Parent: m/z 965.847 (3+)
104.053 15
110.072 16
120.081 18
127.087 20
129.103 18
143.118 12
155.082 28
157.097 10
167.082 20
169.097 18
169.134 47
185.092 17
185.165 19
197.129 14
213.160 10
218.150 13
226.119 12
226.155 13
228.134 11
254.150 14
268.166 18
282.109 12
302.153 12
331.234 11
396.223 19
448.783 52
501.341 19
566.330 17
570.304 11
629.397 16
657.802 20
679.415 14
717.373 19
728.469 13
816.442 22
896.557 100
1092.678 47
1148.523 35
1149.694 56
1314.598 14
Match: LVGYHFVGC[Carbamidomethyl]DPSIMGIGPVPAVQGLLAK
Est. probability: 90%
Mods: carbamidomethylation on C9
Molecular formula: C133H211N33O35S2
Bonds covered: 13 of 27
Observed mass: 2894.519 Da
Stretches of unproven order: L1-V2, G3-H5, G8-D10, P11-I16, P18-V19, P20-A21, G24-L25, A27-K28
What each peak is: 104.053 [imm. M] | 110.072 [imm. H] | 120.081 [imm. F] | 127.087 [internal-GP-CO] | 129.103 [y(1)-H2O+] | 155.082 [internal-GP] | 157.097 [internal-VG] | 167.082 [internal-PS-H2O] | 169.097 [internal-PA] | 169.134 [internal-PV-CO] | 185.092 [internal-PS] | 185.165 [a(2)+] | 197.129 [internal-PV] | 213.160 [b(2)+] | 218.150 [y(2)+] | 228.134 [internal-VQ] | 254.150 [internal-GPV] | 268.166 [internal-IGP] | 302.153 [internal-IMG] | 331.234 [y(3)+] | 396.223 [internal-PAVQ] | 448.783 [y(9)++] | 501.341 [y(5)+] | 566.330 [internal-PAVQGL] | 570.304 [b(5)+] | 629.397 [y(6)+] | 657.802 [b(12)-H2O++] | 717.373 [b(6)+] | 728.469 [y(7)+] | 816.442 [b(7)+] | 896.557 [y(9)+] | 1092.678 [y(11)+] | 1148.523 [b(10)+] | 1149.694 [y(12)+] | 1314.598 [b(12)-H2O+]

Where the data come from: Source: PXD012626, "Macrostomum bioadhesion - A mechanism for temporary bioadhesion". In terms of species, the sample is from Macrostomum lignano. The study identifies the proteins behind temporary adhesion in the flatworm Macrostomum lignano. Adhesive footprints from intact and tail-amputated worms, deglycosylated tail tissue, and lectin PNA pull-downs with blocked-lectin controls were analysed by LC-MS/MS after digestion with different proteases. Conditions of this sample: strain: DV1. Digestion enzyme: trypsin. MS2 spectra: HCD, acquired on Q Exactive.